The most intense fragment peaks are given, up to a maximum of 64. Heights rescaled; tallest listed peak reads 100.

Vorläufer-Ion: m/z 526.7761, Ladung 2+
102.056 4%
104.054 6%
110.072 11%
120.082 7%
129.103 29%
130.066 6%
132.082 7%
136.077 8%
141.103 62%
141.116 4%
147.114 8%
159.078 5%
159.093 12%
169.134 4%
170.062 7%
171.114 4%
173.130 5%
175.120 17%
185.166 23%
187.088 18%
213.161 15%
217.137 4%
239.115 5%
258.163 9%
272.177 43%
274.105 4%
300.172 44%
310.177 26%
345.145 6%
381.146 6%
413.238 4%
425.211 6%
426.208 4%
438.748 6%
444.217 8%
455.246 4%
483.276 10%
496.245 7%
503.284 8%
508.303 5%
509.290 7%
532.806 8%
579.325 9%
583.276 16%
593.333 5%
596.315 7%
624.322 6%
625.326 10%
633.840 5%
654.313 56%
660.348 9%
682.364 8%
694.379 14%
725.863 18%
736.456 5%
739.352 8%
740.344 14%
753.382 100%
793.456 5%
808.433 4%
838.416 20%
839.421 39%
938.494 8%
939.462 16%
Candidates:
* LWVASADYK, confident, 99%
Modifications: none; Elemental formula: C50H73N11O14; Intensity explained: 43%; From protein: Isoleucine--tRNA ligase (ileS, A0A8S0W560); Protein's organism: Acididesulfobacillus acetoxydans; Observed mass: 1051.538 Da
Annotation: 129.103 -> y(1)-H2O | 136.077 -> Y immonium | 147.114 -> y(1) | 159.093 -> W immonium | 272.177 -> a(2) | 274.105 -> int(SAD) | 300.172 -> b(2) | 310.177 -> y(2) | 345.145 -> int(ASAD) | 496.245 -> y(4) | 583.276 -> y(5) | 654.313 -> y(6) | 753.382 -> y(7) | 939.462 -> y(8)

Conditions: Source species: Acididesulfobacillus acetoxydans. Cleaved with trypsin. Mass spectrometer Orbitrap Exploris 480, fragmentation HCD.